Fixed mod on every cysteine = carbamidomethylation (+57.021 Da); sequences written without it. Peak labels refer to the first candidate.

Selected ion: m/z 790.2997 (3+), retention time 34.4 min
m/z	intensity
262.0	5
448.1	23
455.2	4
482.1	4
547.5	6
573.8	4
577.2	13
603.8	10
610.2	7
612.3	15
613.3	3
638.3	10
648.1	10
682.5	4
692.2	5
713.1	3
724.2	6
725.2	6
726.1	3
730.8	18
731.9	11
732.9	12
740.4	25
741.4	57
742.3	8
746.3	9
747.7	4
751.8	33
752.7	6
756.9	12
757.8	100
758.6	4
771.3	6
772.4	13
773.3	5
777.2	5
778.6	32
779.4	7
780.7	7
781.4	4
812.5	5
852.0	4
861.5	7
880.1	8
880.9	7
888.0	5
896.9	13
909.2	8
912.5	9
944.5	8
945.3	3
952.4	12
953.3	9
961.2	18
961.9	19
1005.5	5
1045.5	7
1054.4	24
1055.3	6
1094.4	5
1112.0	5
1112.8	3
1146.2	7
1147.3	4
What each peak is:
757.8	parent-H3PO4^3
1054.4	b19^2
448.1	y4
730.8	y13^2
961.2	y9-H3PO4 or b17^2
612.3	b11^2
577.2	y5
896.9	b16^2
952.4	b17-H2O^2
648.1	y6
638.3	y11^2
912.5	b17-H3PO4^2
944.5	y17^2 or y8
909.2	b8
880.1	y16^2
1146.2	y10
861.5	b15^2
610.2	b5
777.2	y7
262.0	y2
1094.4	b10
1005.5	b19-H3PO4^2
1112.0	b20^2
812.5	b15-H3PO4^2
781.4	b7
1147.3	y10 iso1
747.7	b14-H3PO4^2
852.0	y15^2
455.2	b8^2
573.8	y10^2
482.1	b4
713.1	b13^2
Leading candidate: HQSEQGNQGQESDS(+79.97)EAEGEDK
Estimated probability: 0.70
Alternatives: HQSEQGNQGQES(+79.97)DSEAEGEDK (confidence 0.30)
The site of the modification is ambiguous.
Protein: SPARC-like protein 1 (Sparcl1, P70663)
Protein positions: 259-279
Measured neutral mass: 2367.877 Da

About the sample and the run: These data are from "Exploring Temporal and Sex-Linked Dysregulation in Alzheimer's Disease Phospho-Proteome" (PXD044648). Organism: Mus musculus. Sample conditions: material: hippocampus; time: 9 months of age; extract: TiO2-enriched phosphopeptides. Digestion protease: trypsin. How were the spectra acquired? On LTQ Orbitrap Elite, using CID. Fragment masses are of low resolution, good to about 0.5 m/z.